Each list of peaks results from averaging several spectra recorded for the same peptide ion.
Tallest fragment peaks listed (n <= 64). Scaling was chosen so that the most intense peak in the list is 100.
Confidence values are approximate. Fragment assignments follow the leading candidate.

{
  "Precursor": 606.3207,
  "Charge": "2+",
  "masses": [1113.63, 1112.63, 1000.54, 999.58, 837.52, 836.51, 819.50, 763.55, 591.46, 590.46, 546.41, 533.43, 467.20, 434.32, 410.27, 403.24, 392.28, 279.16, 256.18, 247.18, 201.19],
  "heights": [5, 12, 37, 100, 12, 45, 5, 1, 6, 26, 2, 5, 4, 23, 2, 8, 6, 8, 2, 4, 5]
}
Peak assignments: y4 (434.32), y5 (533.43), y6 (590.46), y6 M+1 (591.46), y8-NH3 (819.50), y8 (836.51), y8 M+1 (837.52), y9 (999.58), y9 M+1 (1000.54), y10 (1112.63), y10 M+1 (1113.63)
Proposed peptides: {"VLYDMGVVSTK": 0.99}
Molecular formula: C54H90N12O17S
Matched intensity: 86%
Bond coverage: 6 of 10
Order taken from the database: D4-M5, V8-K11

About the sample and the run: The origin of the sample is Zea mays. The experiment used HCD for fragmentation. The fragment scans are low resolution (about ±0.5 m/z).